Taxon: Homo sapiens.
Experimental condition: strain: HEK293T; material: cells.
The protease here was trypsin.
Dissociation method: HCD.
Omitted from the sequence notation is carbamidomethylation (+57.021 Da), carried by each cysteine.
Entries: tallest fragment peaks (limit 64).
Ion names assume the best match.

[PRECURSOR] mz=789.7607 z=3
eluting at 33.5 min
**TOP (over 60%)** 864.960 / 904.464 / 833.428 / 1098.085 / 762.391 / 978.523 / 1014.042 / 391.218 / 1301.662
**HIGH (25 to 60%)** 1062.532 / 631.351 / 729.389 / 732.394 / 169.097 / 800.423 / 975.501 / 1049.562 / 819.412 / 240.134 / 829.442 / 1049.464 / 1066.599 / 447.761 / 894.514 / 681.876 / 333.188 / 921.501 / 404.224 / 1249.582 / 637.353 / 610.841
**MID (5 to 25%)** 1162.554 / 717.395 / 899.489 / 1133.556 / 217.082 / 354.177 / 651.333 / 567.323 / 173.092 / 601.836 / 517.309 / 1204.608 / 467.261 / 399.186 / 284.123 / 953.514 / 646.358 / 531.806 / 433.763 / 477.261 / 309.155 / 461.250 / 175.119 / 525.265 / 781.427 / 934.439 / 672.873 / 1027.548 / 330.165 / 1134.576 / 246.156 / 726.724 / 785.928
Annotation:
- 175.119: y1
- 246.156: y2
- 333.188: y3
- 404.224: y4
- 517.309: y5
- 631.351: y6
- 762.391: y7
- 833.428: y8
- 904.464: y9
- 975.501: y10
- 1062.532: y11
- 1204.608: y13
- 1301.662: y14
- 651.333: y14++
- 785.928: y16++
- 829.442: y17++
- 864.960: y18++
- 921.501: y19++
- 978.523: y20++
- 1014.042: y21++
- 1049.562: y22++
- 1098.085: y23++
- 173.092: b2
- 953.514: b10
- 477.261: b10++
- 1066.599: b11
- 732.394: b16++
- 169.097: int(AP)
- 240.134: int(APA)
- 354.177: int(PAAN)
- 467.261: int(PAANL)
Plausible peptides:
1) TAPAANLASRIPAASAAAMNLASAR [0.99]
Mods: none
Explained intensity: 63%
Bonds covered: 22 of 24
Order not fixed by the main ion series: T1-A2